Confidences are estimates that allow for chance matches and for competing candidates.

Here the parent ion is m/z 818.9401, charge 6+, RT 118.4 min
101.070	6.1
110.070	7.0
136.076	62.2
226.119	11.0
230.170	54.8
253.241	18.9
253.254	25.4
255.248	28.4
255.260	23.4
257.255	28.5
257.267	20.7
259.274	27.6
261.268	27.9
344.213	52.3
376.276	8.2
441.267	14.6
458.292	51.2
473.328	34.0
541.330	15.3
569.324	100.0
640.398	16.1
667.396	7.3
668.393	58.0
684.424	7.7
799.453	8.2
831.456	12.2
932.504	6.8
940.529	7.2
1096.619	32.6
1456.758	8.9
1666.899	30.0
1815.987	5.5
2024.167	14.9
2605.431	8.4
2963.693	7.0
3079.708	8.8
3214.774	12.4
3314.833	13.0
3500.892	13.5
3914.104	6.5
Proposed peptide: [TMT6plex]-NPQVYTNGLQADVHDK[TMT6plex]PDQLEK[TMT6plex]PLTMQPSLDQM[Oxidation]PK[TMT6plex] (0.35); [TMT6plex]-NPQVYTNGLQADVHDK[TMT6plex]PDQLEK[TMT6plex]PLTM[Oxidation]QPSLDQMPK[TMT6plex] (0.25)
These differ only in where the modification sits.
Marked peaks (top candidate): {"101.07": "Q immonium", "110.07": "H immonium", "136.08": "Y immonium", "226.12": "int. PQ", "230.17": "whole tag", "344.21": "b1", "376.28": "y1", "441.27": "b2", "473.33": "y2", "541.33": "a3", "569.32": "b3", "640.40": "a4", "668.39": "b4", "684.42": "y4-CH4SO", "799.45": "y5-CH4SO", "831.46": "b5", "932.50": "b6", "940.53": "int. PDQLEK[TMT6plex]", "1096.62": "y8-CH4SO", "1456.76": "y11-CH4SO", "1666.90": "y13-CH4SO", "2024.17": "y14-CH4SO", "2963.69": "y20-CH4SO", "3314.83": "y23-CH4SO", "3500.89": "y25-CH4SO"}

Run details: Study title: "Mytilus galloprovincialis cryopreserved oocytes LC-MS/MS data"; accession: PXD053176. The sample was taken from Mytilus galloprovincialis. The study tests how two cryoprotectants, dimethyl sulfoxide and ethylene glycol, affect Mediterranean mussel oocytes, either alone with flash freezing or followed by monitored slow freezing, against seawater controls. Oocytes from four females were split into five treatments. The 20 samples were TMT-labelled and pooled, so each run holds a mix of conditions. Experimental condition: material: oocytes; multiplexed conditions: seawater control, DMSO 1.5 M, ethylene glycol 1.5 M, each cryoprotectant with flash freezing or monitored slow freezing; fraction: 5. The protease used was trypsin. The mass spectrometer was LTQ Orbitrap Elite.